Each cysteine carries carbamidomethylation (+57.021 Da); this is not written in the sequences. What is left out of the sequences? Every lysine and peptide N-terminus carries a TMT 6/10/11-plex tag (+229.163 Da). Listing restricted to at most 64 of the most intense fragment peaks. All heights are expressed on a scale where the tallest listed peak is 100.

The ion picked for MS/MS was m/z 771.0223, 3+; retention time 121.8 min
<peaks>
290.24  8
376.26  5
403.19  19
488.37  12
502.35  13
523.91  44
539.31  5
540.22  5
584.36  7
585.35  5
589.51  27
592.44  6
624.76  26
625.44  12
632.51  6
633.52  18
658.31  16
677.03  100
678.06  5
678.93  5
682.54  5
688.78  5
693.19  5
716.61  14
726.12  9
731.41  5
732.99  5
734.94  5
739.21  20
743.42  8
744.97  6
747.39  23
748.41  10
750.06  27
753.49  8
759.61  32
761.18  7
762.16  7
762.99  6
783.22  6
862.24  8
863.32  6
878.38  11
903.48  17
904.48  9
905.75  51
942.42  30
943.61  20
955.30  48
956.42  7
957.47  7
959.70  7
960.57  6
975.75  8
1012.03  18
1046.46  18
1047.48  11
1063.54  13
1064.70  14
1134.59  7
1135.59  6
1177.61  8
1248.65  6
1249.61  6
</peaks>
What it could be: {"NNECDLAMACGVNMVLDR": "99%"}
Molecular formula: C89[13C]4H156N27[15N]O32S4 | Precursor error: +1.0 ppm | Cleavages seen: 9 of 17 | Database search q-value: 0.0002 | Species: Paratrimastix pyriformis | Order not shown by the fragments: N1-D5, G11-M14, D17-R18
Peak assignments:
<peaks>
290.24  8 [y2+]
376.26  5 [?]
403.19  19 [y3+]
488.37  12 [b6++]
502.35  13 [y4+]
523.91  44 [b7++ or y9-NH3++]
539.31  5 [?]
540.22  5 [?]
584.36  7 [?]
585.35  5 [?]
589.51  27 [b8++]
592.44  6 [?]
624.76  26 [?]
625.44  12 [?]
632.51  6 [?]
633.52  18 [y11++]
658.31  16 [?]
677.03  100 [?]
678.06  5 [?]
678.93  5 [?]
682.54  5 [?]
688.78  5 [?]
693.19  5 [?]
716.61  14 [y13-H2O++]
726.12  9 [?]
731.41  5 [?]
732.99  5 [?]
734.94  5 [?]
739.21  20 [?]
743.42  8 [?]
744.97  6 [?]
747.39  23 [y6+ or b4+]
748.41  10 [?]
750.06  27 [?]
753.49  8 [?]
759.61  32 [?]
761.18  7 [?]
762.16  7 [?]
762.99  6 [?]
783.22  6 [?]
862.24  8 [b5+]
863.32  6 [b5+ 13C]
878.38  11 [?]
903.48  17 [y8+]
904.48  9 [y8+ 13C]
905.75  51 [b14++]
942.42  30 [?]
943.61  20 [?]
955.30  48 [b15++]
956.42  7 [?]
957.47  7 [b6-H2O+]
959.70  7 [?]
960.57  6 [?]
975.75  8 [?]
1012.03  18 [?]
1046.46  18 [b7+]
1047.48  11 [b7+ 13C]
1063.54  13 [y9+]
1064.70  14 [?]
1134.59  7 [y10+]
1135.59  6 [y10+ 13C]
1177.61  8 [b8+]
1248.65  6 [b9+]
1249.61  6 [?]
</peaks>

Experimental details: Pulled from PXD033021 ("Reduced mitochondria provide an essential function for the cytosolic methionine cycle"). The biological source of the sample is Paratrimastix pyriformis. Experimental condition: material: cells; tmt channels: differential centrifugation subcellular fractions (LOPIT). Proteolysis was carried out with trypsin. Measured on Orbitrap Fusion (CID). The fragment scans are low resolution (about ±0.5 m/z).